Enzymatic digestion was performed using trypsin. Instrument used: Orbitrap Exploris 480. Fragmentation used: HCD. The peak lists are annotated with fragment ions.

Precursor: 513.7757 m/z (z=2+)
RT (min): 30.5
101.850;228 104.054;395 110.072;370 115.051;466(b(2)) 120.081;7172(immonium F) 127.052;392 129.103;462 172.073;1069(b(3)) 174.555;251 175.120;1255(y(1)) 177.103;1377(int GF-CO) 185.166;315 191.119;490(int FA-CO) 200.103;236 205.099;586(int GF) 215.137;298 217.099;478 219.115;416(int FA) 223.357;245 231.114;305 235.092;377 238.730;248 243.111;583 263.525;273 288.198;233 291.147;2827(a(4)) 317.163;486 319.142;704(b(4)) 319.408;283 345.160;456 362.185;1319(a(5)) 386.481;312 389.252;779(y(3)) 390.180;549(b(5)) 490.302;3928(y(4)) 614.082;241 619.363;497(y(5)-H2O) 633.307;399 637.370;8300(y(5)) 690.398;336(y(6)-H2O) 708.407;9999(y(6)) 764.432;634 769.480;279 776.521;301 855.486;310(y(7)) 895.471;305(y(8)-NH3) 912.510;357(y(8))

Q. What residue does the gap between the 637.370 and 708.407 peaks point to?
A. The step is 71.037; alanine (A) has residue mass 71.037 and matches it.

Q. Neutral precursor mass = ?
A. Neutral mass = 2 × (m/z − 1.00728) = 1025.537 Da.

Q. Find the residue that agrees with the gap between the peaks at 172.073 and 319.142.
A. The residue matching the gap of 147.069 is phenylalanine (F), residue mass 147.068.

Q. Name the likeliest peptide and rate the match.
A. {"GGGFAFTTLR": 0.99}